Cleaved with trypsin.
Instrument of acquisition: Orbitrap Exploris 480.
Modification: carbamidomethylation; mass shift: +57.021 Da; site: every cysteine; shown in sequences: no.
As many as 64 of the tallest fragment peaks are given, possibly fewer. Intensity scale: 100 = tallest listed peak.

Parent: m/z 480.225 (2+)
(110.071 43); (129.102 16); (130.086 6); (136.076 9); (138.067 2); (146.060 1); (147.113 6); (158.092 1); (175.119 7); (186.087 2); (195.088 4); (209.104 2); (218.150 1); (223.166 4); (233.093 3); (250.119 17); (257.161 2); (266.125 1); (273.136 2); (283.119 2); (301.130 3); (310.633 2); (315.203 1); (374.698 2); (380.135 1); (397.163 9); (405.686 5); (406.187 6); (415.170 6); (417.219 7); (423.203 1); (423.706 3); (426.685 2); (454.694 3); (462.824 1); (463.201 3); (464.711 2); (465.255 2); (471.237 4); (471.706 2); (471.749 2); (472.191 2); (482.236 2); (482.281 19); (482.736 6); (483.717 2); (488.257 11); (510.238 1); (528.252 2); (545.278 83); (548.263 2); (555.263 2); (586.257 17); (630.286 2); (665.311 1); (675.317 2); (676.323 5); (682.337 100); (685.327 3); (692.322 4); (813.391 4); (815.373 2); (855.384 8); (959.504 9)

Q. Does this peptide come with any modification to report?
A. Nope.

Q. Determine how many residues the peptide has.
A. The peptide has 9 residues.

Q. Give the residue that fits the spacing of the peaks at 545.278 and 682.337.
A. Observed difference: 137.059. Matching residue: histidine (H). Residue mass: 137.059.

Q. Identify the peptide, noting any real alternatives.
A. NYHGAGQGR (0.99)

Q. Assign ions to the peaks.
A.
110.07  imm(H)
136.08  imm(Y)
158.09  y1-NH3+
175.12  y1+
186.09  GQ internal
195.09  HG internal
250.12  a2+
266.13  HGA internal
273.14  YH-CO internal
301.13  YH internal
397.16  b3-H2O+
415.17  b3+
417.22  y4+
423.20  y8++
472.19  b4+
488.26  y5+
528.25  y6-NH3+
545.28  y6+
665.31  y7-NH3+
682.34  y7+

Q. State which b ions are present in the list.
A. b3 and b4.

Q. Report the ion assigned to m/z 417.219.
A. For m/z 417.219, the assignment is y4+: the last 4 residues (GQGR), charge 1+.

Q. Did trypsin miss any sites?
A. No missed cleavages.